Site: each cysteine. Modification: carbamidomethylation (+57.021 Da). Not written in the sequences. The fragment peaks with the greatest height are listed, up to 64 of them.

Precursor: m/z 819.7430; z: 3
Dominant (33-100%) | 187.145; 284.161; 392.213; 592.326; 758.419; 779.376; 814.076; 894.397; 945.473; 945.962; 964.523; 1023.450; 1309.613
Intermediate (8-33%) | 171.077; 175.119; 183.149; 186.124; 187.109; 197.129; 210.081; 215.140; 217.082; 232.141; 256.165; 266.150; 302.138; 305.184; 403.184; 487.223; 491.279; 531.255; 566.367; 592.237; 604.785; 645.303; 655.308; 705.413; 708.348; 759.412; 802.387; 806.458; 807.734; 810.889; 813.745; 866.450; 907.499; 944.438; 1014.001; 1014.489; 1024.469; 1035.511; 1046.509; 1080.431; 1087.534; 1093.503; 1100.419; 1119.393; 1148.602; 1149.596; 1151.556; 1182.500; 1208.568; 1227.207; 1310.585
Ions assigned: y1 at 175.12; y6 at 708.35; y7 at 779.38; y8 at 894.40; y9 at 1023.45; y10 at 1151.56; y11 at 1208.57; y11²⁺ at 604.79; y12 at 1309.61; y12²⁺ at 655.31; y17²⁺ at 945.47; y18²⁺ at 1014.00; y19²⁺ at 1087.53; b1 at 171.08; b2 at 284.16; b8 at 1035.51; b9 at 1148.60; b2-H2O at 266.15; b15-H2O²⁺ at 866.45; a2 at 256.17; p-H2O³⁺ at 813.75; p-NH3³⁺ at 814.08
Potential peptides:
#1 [Acetyl]-QLFHPEQLITGKEDAANNYAR	80%
Precursor neutral mass: 2456.207 Da

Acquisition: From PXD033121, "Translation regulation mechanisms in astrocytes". The sample analysed here came from Mus musculus. Digestion was done with trypsin. The peptide ions were fragmented by HCD; the mass spectrometer was Q Exactive HF.